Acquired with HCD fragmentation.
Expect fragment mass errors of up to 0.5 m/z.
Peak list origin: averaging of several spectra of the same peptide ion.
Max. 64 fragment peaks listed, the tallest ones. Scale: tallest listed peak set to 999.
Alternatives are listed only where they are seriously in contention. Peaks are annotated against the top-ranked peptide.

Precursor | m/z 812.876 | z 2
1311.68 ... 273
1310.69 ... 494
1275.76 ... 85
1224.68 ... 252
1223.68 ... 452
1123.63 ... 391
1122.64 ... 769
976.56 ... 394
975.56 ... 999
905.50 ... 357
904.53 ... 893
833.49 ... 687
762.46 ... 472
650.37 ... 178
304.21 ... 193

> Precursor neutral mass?
M = (m/z − 1.00728) × 2 = 1623.737 Da.

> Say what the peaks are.
304.21 → y2 +ER
762.46 → y6
833.49 → y7 +A
904.53 → y8 +A
975.56 → y9 +A
1122.64 → y10 +F
1223.68 → y11 +T
1310.69 → y12 +S
650.37 → b7
905.50 → y8 isotope
1123.63 → y10 isotope
1224.68 → y11 isotope
1311.68 → y12 isotope

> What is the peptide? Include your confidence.
* DGAASTFAAALSEEER - confident

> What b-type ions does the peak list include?
b7.